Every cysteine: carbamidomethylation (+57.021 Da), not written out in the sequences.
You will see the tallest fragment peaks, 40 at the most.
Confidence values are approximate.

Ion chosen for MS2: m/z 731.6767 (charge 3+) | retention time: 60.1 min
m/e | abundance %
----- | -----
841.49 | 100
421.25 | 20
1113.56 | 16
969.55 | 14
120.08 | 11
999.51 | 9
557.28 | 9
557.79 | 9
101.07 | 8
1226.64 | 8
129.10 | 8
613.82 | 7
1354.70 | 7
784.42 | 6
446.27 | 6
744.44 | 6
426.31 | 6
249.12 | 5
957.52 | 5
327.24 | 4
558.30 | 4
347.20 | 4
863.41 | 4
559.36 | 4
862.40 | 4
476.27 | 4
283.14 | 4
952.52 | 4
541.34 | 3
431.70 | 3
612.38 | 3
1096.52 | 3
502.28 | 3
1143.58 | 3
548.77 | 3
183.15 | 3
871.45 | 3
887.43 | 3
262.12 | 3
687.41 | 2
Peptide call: FNGTGTGEGQTGEGGDLIFAHK (uncertain, 60%); other (uncertain, 40%)
Labelled peaks: y4 502.28 | y9 957.52 | y11 1143.58 | y18(2+) 887.43 | b2 262.12 | y1-H2O 129.10 | imm Q 101.07 | imm F 120.08
Likely also present: KVVVDAGDSQNLQPGQIVTAR/3 at m/z 732.40, with b3 327.24 | y3 347.20 | b4 426.31 | y4 446.27 | b5 541.34 | y5 559.36 | b6 612.38 | y6 687.41 | y7 744.44 | b8 784.42 | y8 841.49 | b9 871.45 | y9 969.55 | b10 999.51 | b11 1113.56 | b12 1226.64 | b13 1354.70

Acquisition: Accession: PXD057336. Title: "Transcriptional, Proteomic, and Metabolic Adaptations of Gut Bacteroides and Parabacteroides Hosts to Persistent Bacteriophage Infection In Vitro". Digested with trypsin. Which instrument and fragmentation? Orbitrap Exploris 480 and HCD.